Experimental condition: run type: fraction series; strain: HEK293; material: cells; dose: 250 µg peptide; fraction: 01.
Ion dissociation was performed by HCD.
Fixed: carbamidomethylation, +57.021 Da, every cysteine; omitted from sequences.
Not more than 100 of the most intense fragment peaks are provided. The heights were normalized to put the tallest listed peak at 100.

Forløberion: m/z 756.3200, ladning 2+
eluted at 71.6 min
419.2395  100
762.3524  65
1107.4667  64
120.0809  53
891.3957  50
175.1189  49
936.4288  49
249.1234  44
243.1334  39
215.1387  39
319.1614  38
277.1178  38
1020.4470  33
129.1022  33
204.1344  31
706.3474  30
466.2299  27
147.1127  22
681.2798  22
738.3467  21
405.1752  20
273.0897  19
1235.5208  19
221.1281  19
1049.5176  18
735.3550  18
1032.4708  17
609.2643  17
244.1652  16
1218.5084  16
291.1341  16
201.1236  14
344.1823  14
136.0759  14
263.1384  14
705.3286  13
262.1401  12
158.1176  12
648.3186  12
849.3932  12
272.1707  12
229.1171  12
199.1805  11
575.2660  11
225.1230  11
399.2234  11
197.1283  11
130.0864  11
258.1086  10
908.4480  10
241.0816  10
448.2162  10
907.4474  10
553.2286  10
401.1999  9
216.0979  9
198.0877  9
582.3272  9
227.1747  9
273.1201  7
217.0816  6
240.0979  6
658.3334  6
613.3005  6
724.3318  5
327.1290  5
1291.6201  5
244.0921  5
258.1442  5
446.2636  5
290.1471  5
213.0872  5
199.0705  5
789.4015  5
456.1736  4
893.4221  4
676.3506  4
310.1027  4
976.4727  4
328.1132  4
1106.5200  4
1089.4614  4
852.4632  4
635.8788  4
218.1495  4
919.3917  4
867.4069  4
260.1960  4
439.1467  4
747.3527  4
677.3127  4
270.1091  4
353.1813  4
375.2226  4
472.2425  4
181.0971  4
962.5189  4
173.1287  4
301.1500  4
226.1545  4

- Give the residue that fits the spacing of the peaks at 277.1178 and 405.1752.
  Taking the difference yields 128.0574, in agreement with glutamine (Q), residue mass 128.0586.

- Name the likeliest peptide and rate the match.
  FEQSEEGGNDPFR [almost certain]

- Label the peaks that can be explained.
  120.08 [Imm-F], 175.12 [y1], 244.09 [EGG internal], 249.12 [a2], 277.12 [b2], 327.13 [NDP internal], 405.18 [b3], 419.24 [y3], 609.26 [y11-H2O^2], 705.33 [y6], 762.35 [y7], 891.40 [y8], 1020.45 [y9], 1089.46 [y10-H2O], 1107.47 [y10], 1218.51 [y11-NH3], 1235.52 [y11]